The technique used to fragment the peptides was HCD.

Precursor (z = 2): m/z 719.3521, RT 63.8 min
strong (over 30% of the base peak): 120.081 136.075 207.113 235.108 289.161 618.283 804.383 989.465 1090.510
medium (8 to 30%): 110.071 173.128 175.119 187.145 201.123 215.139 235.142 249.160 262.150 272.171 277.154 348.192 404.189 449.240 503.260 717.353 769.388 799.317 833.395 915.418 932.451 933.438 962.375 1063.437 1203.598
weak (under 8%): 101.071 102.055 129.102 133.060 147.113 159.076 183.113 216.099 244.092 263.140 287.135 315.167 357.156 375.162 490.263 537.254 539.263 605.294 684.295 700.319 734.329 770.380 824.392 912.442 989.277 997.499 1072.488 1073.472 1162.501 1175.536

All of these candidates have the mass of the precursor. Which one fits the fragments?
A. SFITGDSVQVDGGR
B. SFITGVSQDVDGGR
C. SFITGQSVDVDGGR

Best fit: C

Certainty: 99%
Peak assignments:
175.12: y1 +R
289.16: y3 +GG
404.19: y4 +D
503.26: y5 +V
618.28: y6 +D
717.35: y7 +V
804.38: y8 +S
932.45: y9 +Q
989.47: y10 +G
1090.51: y11 +T
1203.60: y12 +I
235.11: b2 +SF
348.19: b3 +I
449.24: b4 +T
700.32: y7-NH3
915.42: y9-NH3
207.11: a2
159.08: int TG
187.15: int IT-CO
215.14: int IT
216.10: int QS
287.14: int TGQ
315.17: int QSV
101.07: imm. Q
120.08: imm. F